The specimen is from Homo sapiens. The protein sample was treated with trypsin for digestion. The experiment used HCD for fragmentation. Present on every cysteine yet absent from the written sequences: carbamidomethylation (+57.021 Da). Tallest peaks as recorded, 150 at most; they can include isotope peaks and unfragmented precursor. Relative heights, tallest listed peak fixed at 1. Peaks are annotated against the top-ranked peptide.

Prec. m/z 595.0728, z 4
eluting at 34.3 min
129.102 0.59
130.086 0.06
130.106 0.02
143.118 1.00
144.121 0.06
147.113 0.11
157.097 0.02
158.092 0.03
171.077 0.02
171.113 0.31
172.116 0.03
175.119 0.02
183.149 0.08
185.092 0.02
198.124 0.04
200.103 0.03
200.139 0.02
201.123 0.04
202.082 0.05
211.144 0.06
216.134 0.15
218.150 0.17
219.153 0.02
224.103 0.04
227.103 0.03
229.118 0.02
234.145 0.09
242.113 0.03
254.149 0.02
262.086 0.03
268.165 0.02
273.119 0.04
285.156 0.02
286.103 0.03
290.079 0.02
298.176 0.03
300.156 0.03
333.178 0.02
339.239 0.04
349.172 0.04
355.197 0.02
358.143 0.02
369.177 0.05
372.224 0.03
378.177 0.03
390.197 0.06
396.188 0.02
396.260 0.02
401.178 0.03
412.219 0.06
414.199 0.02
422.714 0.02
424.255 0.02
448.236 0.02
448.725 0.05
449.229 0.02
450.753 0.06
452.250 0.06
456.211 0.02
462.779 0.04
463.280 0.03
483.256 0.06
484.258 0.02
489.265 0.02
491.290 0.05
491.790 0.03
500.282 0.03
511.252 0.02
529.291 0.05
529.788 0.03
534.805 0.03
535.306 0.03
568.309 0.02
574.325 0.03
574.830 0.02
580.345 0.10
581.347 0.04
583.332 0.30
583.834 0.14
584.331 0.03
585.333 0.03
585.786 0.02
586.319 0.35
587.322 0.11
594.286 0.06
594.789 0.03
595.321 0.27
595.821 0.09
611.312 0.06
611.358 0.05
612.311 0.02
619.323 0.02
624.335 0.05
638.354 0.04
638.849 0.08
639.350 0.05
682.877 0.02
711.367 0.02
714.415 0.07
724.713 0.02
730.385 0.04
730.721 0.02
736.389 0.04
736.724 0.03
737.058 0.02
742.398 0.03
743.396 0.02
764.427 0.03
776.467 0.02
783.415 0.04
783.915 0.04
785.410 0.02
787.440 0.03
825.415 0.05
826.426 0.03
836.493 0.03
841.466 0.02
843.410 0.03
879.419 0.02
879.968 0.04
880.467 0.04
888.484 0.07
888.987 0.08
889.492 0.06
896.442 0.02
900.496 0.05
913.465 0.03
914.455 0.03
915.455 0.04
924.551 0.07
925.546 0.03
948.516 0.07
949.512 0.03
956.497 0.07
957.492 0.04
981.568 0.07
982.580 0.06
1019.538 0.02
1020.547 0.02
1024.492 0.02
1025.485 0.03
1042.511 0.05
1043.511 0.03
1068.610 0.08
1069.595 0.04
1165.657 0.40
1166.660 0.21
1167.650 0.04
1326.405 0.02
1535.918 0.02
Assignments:
m/z 147.113: y_1 +K
m/z 218.150: y_2 +A
m/z 333.178: y_3 +N[+0.9840]
m/z 390.197: y_4 +G
m/z 489.265: y_5 +V
m/z 586.319: y_6 +P
m/z 714.415: y_7 +K
m/z 924.551: y_9 +PL
m/z 462.779: y_9++
m/z 981.568: y_10 +G
m/z 491.290: y_10++
m/z 1068.610: y_11 +S
m/z 534.805: y_11++
m/z 1165.657: y_12 +P
m/z 583.332: y_12++
m/z 682.877: y_14++ +AQ
m/z 783.415: y_16++ +SN
m/z 888.484: y_18++ +PL
m/z 736.389: y_22+++
m/z 171.113: b_2 +AV
m/z 300.156: b_3 +E
m/z 129.102: y_1-H2O
m/z 130.086: y_1-NH3
m/z 200.139: y_2-H2O
m/z 201.123: y_2-NH3
m/z 574.325: y_12-H2O++
m/z 638.354: y_13-H2O++
m/z 638.849: y_13-NH3++
m/z 879.968: y_18-NH3++
m/z 369.177: b_4-H2O
m/z 456.211: b_5-H2O
m/z 143.118: a_2
m/z 157.097: VG internal
m/z 183.149: PL-CO internal
m/z 185.092: PS internal
m/z 198.124: SK-H2O internal
m/z 200.103: AQ internal
m/z 202.082: SN internal
m/z 211.144: PL internal
m/z 216.134: SK internal
m/z 224.103: PSG-H2O internal
m/z 229.118: VE internal
m/z 242.113: PSG internal
m/z 254.149: PVG internal
m/z 268.165: GPL internal
m/z 273.119: SNA internal
m/z 298.176: PLS internal
m/z 339.239: KPL internal
m/z 355.197: SGPL internal
m/z 396.260: GPLK internal
m/z 401.178: SNAQ internal
m/z 412.219: PLSN internal
m/z 452.250: PSGPL internal
m/z 483.256: PLSNA internal
m/z 580.345: PSGPLK internal
m/z 611.312: PLSNAQ internal
m/z 130.106: y_1-H2O isotope
m/z 144.121: a_2 isotope
m/z 172.116: b_2 isotope
m/z 219.153: y_2 isotope
m/z 463.280: y_9++ isotope
m/z 484.258: PLSNA internal isotope
m/z 491.790: y_10++ isotope
m/z 535.306: y_11++ isotope
m/z 574.830: y_12-H2O++ isotope
m/z 581.347: PSGPLK internal isotope
m/z 583.834: y_12++ isotope
m/z 584.331: y_12++ 2nd isotope
m/z 587.322: y_6 isotope
m/z 612.311: PLSNAQ internal isotope
m/z 639.350: y_13-NH3++ isotope
m/z 736.724: y_22+++ isotope
m/z 737.058: y_22+++ 2nd isotope
m/z 783.915: y_16++ isotope
m/z 880.467: y_18-NH3++ isotope
m/z 888.987: y_18++ isotope
m/z 889.492: y_18++ 2nd isotope
m/z 925.546: y_9 isotope
m/z 982.580: y_10 isotope
m/z 1166.660: y_12 isotope
Candidate peptides: {"AVESSKPLSNAQPSGPLKPVGN[+0.9840]AK": 0.99}
Mods: deamidation on N22
Formula: C103H173N29O35
Error: -1.2 ppm
Explained intensity: 73%
Source protein: Myosin light chain kinase, smooth muscle (MYLK, Q15746)
Position in protein: 1007-1030
Species: Homo sapiens
Order not fixed by the main ion series: A1-V2, S4-K6, P7-L8, S9-N10, A11-Q12, P16-L17